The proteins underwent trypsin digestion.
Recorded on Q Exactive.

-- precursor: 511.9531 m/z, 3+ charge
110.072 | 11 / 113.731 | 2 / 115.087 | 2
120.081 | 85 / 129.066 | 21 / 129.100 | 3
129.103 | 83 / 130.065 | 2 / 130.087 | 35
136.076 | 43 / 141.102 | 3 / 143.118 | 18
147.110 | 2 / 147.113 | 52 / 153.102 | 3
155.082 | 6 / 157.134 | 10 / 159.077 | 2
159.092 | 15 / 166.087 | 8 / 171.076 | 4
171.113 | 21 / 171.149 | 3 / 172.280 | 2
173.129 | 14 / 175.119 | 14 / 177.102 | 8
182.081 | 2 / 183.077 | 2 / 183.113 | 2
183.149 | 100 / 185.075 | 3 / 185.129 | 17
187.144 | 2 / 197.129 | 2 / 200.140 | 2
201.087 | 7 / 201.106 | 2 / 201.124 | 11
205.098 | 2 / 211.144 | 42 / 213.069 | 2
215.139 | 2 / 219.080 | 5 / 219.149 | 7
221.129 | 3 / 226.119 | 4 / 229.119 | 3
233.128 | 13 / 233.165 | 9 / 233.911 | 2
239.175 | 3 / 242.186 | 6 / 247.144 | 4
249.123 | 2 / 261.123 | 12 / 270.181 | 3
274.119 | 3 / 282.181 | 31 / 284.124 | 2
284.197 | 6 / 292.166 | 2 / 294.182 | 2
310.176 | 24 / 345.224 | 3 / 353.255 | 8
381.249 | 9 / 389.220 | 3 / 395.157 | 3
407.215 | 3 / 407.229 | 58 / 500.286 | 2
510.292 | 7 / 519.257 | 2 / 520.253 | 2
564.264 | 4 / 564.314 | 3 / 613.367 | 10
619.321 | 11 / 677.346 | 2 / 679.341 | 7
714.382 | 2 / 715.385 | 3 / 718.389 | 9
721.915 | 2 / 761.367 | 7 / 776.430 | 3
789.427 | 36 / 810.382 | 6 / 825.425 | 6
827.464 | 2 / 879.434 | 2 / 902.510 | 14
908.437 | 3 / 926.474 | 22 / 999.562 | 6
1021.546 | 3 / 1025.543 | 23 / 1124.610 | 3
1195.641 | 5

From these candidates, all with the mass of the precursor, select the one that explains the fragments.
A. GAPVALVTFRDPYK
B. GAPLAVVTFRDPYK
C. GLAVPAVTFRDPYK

Option B, GAPLAVVTFRDPYK.

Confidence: very high, 99%
Peak annotations:
120.081 → imm F
129.066 → b2
129.103 → y1-18
130.087 → y1-17
136.076 → imm Y
147.113 → y1
226.119 → b3
270.181 → internal-AVV
282.181 → internal-APL
284.197 → internal-LAV
292.166 → y2-18
310.176 → y2
381.249 → internal-PLAV
389.220 → y3-18
407.229 → y3
520.253 → internal-TFRD
564.314 → b11^2
825.425 → y6
926.474 → y7
1025.543 → y8
1124.610 → y9
1195.641 → y10